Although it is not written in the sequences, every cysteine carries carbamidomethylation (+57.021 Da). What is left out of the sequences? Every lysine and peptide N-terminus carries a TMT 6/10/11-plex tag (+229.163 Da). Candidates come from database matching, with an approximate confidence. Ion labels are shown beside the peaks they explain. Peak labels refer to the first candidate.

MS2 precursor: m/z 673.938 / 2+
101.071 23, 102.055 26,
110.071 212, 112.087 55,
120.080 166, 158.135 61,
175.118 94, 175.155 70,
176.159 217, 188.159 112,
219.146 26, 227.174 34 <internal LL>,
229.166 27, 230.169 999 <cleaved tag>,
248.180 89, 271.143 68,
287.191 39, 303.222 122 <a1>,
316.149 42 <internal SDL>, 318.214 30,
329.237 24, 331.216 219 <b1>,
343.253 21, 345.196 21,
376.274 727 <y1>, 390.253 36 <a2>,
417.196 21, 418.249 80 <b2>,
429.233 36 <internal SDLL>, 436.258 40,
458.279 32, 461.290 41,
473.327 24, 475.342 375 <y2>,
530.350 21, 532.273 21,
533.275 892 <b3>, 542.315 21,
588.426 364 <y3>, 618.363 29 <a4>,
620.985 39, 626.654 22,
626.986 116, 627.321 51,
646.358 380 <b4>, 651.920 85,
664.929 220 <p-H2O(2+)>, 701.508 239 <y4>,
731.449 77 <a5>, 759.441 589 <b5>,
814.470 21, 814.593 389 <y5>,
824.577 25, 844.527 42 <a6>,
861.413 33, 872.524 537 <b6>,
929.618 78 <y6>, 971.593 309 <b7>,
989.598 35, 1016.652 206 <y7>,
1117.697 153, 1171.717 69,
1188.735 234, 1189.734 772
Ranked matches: {"TSDLLLVK": "99%"}
Modifications: only the fixed ones
Molecular formula: C56[13C]8H113N11[15N]2O17
Theoretical neutral mass: 1345.8586 Da
Measured neutral mass: 1345.861 Da
Residues the ladder does not order: none

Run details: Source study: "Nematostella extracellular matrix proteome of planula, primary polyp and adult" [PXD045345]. The sample material stems from Nematostella vectensis. Sample conditions: material: decellularized mesoglea (extracellular matrix). For digestion, trypsin was used. MS used: Q Exactive.